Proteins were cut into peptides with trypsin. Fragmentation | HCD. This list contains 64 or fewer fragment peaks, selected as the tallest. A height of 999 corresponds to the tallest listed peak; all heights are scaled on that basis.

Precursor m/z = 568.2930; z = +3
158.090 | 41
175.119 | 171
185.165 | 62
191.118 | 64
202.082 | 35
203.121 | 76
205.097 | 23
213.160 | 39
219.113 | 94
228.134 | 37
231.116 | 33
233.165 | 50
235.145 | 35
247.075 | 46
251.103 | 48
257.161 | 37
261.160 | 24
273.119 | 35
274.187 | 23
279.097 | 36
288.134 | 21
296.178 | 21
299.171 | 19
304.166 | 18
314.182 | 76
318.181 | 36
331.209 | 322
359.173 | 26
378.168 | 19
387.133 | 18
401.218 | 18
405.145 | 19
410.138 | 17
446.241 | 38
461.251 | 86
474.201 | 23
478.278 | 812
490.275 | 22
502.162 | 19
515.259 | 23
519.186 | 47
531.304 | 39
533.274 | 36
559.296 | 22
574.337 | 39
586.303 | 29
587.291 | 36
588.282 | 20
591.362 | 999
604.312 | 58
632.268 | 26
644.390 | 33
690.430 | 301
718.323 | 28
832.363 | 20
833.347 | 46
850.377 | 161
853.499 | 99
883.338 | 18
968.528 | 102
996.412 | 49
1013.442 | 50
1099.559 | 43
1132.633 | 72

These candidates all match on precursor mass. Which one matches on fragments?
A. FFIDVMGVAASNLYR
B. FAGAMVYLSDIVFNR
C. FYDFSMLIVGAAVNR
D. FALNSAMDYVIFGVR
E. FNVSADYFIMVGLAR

Result: D, FALNSAMDYVIFGVR. The number of matched b and y ions is 1 for A, 2 for B, 1 for C, 15 for D and 1 for E.

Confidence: 99%
Matched peaks:
591.362  y5+
478.278  y4+
331.209  y3+
690.430  y6+
175.119  y1+
850.377  b8+
968.528  y8+
853.499  y7+
219.113  b2+
461.251  y4-NH3+
191.118  a2+
185.165  int VI-CO
604.312  b6+
1013.442  b9+
233.165  int IF-CO
996.412  b9-NH3+
251.103  int DY-CO
247.075  int MD
833.347  b8-NH3+
1099.559  y9+
158.090  y1-NH3+
213.160  int VI
574.337  y5-NH3+
446.241  b4+
257.161  y2-NH3+
228.134  int LN
279.097  int DY
533.274  b5+
318.181  int IFG
202.082  int NS
273.119  int NSA
586.303  b6-H2O+
718.323  b7-NH3+
261.160  int IF
274.187  y2+
205.097  int FG
515.259  b5-H2O+
832.363  b8-H2O+
299.171  int ALN
405.145  int SAMD
378.168  int DYV
304.166  int FGV
410.138  int MDY